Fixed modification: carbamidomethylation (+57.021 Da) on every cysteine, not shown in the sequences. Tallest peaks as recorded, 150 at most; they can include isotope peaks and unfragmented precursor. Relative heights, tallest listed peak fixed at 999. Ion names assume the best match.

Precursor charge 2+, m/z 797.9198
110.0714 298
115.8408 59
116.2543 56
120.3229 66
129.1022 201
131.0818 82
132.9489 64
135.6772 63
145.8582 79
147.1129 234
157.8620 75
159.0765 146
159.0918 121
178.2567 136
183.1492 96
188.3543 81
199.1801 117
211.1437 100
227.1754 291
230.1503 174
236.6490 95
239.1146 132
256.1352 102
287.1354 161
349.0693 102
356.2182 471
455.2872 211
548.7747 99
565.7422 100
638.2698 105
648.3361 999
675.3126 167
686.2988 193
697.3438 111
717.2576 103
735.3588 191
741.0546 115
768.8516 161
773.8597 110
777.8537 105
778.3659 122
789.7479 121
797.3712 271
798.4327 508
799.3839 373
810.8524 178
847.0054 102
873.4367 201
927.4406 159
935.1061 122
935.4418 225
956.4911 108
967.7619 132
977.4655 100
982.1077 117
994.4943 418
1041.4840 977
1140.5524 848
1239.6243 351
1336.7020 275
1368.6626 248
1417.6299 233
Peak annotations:
686.2988: y5
927.4406: y7 +QI
1041.4840: y8 +N
1140.5524: y9 +V
1239.6243: y10 +V
1368.6626: y11 +E
227.1754: b2 +IL
356.2182: b3 +E
455.2872: b4 +V
199.1801: a2
Proposed sequence: ILEVVNQIQDEER(+10)
Probability correct: 99%
Modifications: a heavy SILAC label on R13
Molecular formula: C61[13C]6H113N15[15N]4O25
Monoisotopic mass: 1593.8238 Da
Backbone bonds with an ion: 6 of 12
Protein match: Endonuclease domain-containing 1 protein (ENDOD1, O94919)
Location: 282-294
Species: Homo sapiens
Order not fixed by the main ion series: Q7-I8, Q9-R13

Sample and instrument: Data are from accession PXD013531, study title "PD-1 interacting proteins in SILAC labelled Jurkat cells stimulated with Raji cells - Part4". The biological material was derived from Homo sapiens. Experimental condition: strain: Jurkat T cells with heavy-labelled Raji B cells; material: PD-1-OST affinity-purified complexes from cell lysate; extract: Strep-Tactin affinity purification. Protein digestion was performed with trypsin. The data come from Orbitrap Fusion Lumos. Fragment peaks have been charge-reduced to 1+ wherever their charge could be determined.